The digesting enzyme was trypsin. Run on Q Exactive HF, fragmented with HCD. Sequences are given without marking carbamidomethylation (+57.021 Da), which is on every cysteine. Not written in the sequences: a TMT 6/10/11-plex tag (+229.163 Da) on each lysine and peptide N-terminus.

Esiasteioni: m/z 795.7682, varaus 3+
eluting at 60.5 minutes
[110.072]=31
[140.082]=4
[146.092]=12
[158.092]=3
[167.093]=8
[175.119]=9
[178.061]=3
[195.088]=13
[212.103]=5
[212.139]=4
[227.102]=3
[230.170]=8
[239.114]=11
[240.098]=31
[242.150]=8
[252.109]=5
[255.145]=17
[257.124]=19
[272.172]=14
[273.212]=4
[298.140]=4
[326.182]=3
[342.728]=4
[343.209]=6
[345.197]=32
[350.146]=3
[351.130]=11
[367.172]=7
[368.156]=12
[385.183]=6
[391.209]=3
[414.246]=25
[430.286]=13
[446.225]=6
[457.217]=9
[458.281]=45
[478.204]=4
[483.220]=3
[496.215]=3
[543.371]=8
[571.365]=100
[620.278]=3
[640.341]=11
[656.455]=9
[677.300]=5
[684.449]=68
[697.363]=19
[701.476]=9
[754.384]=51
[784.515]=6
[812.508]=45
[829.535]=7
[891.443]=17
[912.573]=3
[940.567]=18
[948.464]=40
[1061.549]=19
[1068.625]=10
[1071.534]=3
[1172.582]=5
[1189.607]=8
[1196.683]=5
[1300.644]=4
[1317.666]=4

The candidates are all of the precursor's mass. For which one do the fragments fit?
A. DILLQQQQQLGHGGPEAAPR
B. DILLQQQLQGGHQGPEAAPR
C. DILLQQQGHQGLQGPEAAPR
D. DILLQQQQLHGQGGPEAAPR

The answer is DILLQQQQQLGHGGPEAAPR, option A.

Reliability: 99%
Matched peaks:
y1 175.119
y2 272.172
y3 343.209
y4 414.246
y6 640.341
y7 697.363
y8 754.384
y9 891.443
y9++ 446.225
y10 948.464
y11 1061.549
y12 1189.607
y13 1317.666
b1 345.197
b2 458.281
b3 571.365
b4 684.449
b5 812.508
b6 940.567
b7 1068.625
b8 1196.683
y1-NH3 158.092
y2-NH3 255.145
y3-NH3 326.182
y12-NH3 1172.582
y13-NH3 1300.644
a2 430.286
a3 543.371
a4 656.455
a5 784.515
a6 912.573
internal-GH-CO 167.093
internal-GH 195.088
internal-GGP 212.103
internal-PE 227.102
internal-LQ 242.150
internal-GHG 252.109
internal-QQ 257.124
internal-PEA 298.140
internal-QQQ 385.183
imm. H 110.072
whole tag 230.170